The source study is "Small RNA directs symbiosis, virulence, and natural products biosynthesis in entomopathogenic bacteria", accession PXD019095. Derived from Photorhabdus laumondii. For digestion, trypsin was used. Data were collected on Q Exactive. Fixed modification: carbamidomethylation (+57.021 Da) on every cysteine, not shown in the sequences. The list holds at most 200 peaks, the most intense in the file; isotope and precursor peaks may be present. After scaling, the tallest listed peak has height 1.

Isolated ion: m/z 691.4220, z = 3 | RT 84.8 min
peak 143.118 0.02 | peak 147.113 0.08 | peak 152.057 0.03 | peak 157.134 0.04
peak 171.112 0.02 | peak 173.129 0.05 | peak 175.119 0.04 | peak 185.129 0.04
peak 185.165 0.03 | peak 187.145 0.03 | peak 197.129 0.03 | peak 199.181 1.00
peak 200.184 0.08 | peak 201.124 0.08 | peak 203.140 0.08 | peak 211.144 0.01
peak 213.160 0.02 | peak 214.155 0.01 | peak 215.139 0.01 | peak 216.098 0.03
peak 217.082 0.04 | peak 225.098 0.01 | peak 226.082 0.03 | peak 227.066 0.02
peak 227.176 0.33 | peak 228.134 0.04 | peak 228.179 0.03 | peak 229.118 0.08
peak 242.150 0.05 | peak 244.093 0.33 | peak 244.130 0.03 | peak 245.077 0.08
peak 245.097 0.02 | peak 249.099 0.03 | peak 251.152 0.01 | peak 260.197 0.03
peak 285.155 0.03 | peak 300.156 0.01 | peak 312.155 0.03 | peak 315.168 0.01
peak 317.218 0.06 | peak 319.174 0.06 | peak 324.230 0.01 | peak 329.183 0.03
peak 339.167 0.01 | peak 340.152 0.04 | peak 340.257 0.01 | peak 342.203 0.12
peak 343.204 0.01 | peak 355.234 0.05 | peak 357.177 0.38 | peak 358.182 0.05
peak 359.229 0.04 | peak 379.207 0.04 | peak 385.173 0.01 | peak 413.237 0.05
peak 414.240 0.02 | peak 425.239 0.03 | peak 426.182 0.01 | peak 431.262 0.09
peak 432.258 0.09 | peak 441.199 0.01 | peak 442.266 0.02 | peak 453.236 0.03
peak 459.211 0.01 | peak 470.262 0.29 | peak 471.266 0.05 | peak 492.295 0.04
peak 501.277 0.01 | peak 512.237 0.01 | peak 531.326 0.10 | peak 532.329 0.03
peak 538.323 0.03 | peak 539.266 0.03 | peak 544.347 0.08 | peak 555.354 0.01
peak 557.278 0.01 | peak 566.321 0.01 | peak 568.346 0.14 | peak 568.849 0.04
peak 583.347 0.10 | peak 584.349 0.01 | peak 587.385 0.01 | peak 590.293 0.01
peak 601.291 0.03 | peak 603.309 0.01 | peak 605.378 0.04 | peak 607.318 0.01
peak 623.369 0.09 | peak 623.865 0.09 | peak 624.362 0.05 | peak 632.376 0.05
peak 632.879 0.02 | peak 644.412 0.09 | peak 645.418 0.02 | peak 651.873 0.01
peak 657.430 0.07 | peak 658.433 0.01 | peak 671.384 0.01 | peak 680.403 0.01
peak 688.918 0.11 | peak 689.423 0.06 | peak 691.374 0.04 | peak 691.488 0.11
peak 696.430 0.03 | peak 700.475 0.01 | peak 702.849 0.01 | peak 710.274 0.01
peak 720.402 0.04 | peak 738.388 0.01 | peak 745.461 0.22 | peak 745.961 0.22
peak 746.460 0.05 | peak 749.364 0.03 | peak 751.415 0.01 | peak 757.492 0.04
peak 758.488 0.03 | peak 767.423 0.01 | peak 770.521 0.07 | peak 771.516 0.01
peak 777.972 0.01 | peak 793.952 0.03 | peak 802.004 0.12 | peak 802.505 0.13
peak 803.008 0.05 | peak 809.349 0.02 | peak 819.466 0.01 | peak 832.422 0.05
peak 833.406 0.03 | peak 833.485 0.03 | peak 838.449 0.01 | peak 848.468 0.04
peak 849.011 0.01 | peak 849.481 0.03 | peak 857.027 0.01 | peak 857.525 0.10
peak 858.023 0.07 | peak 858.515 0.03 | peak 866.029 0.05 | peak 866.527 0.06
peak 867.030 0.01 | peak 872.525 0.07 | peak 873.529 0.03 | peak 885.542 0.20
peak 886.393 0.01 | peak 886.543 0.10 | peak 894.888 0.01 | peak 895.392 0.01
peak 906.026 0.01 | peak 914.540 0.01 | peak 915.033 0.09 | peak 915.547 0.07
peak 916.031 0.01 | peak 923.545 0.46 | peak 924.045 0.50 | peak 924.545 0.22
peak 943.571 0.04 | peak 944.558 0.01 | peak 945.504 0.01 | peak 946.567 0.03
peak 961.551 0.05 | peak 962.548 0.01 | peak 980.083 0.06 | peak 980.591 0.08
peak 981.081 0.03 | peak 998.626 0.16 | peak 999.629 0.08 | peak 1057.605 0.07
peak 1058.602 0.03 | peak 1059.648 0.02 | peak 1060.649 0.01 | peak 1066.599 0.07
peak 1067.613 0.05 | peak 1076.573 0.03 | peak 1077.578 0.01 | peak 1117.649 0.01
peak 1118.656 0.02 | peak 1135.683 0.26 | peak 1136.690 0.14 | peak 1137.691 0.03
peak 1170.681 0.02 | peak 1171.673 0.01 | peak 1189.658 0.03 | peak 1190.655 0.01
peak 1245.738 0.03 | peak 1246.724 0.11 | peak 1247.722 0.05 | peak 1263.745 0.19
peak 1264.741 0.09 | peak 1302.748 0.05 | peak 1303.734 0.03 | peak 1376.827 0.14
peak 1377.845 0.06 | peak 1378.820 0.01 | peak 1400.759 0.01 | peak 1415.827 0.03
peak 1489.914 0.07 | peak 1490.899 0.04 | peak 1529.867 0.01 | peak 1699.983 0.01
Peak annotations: y(1)+ = 147.113; y(2)+ = 260.197; y(3)+ = 317.218; y(4)+ = 431.262; y(5)+ = 544.347; y(6)+ = 657.430; y(7)+ = 770.521; y(8)+ = 885.542; y(9)+ = 998.626; y(10)+ = 1135.683; y(10)++ = 568.346; y(11)+ = 1263.745; y(11)++ = 632.376; y(12)+ = 1376.827; y(12)++ = 688.918; y(13)+ = 1489.914; y(13)++ = 745.461; y(14)++ = 802.004; y(15)++ = 866.029; y(16)++ = 923.545; y(17)++ = 980.083; b(2)+ = 227.176; b(3)+ = 342.203; b(4)+ = 470.262; b(5)+ = 583.347; b(6)+ = 696.430; b(11)+ = 1302.748; b(11)++ = 651.873; b(12)+ = 1415.827; y(10)-NH3+ = 1118.656; y(11)-H2O+ = 1245.738; y(11)-NH3+ = 1246.724; y(11)-H2O++ = 623.369; y(11)-NH3++ = 623.865; y(12)-NH3++ = 680.403; y(15)-H2O++ = 857.027; y(15)-NH3++ = 857.525; y(16)-H2O++ = 914.540; y(16)-NH3++ = 915.033; b(4)-NH3+ = 453.236; b(5)-NH3+ = 566.321; b(9)-NH3+ = 1057.605; b(10)-NH3+ = 1170.681; a(2)+ = 199.181; a(4)+ = 442.266; a(5)+ = 555.354; int GL-CO = 143.118; int GL = 171.112; int ID-CO = 201.124; int QI-CO = 214.155; int DQ-CO = 216.098; int LN = 228.134; int ID = 229.118; int QI = 242.150; int DQ = 244.093; int HI = 251.152; int LNG = 285.155; int ILI = 340.257; int QIL = 355.234; int IDQ = 357.177; int IQH = 379.207; int LIQH = 492.295; a(2)+ isotope = 200.184; b(2)+ isotope = 228.179; int DQ isotope = 245.097; b(3)+ isotope = 343.204; int IDQ isotope = 358.182; b(4)+ isotope = 471.266; y(10)++ isotope = 568.849; b(5)+ isotope = 584.349; y(11)-NH3++ isotope = 624.362; y(11)++ isotope = 632.879; y(6)+ isotope = 658.433; y(12)++ isotope = 689.423; y(13)++ isotope = 745.961; y(13)++ 2nd isotope = 746.460; y(7)+ isotope = 771.516; y(14)++ isotope = 802.505; y(14)++ 2nd isotope = 803.008; y(15)-NH3++ isotope = 858.023; y(15)-NH3++ 2nd isotope = 858.515; y(15)++ isotope = 866.527; y(15)++ 2nd isotope = 867.030; y(8)+ isotope = 886.543; y(16)-NH3++ isotope = 915.547; y(16)++ isotope = 924.045; y(16)++ 2nd isotope = 924.545; y(17)++ isotope = 980.591; y(17)++ 2nd isotope = 981.081; y(9)+ isotope = 999.629; b(9)-NH3+ isotope = 1058.602; y(10)+ isotope = 1136.690; y(10)+ 2nd isotope = 1137.691; b(10)-NH3+ isotope = 1171.673; y(11)-NH3+ isotope = 1247.722; y(11)+ isotope = 1264.741; b(11)+ isotope = 1303.734; y(12)+ isotope = 1377.845; y(13)+ isotope = 1490.899
Proposed peptide: LIDQILIQHIDLLLNGLK - 99%
Modified residues: none
Molecular formula: C96H166N24O26
Precursor mass error: +1.8 ppm
Matched intensity: 77%
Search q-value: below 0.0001
Protein match: Transcriptional regulator (GPY51_00820, A0A6L9JM46)
Residues: 205-222
Protein's organism: Photorhabdus laumondii
Residues the ladder does not order: none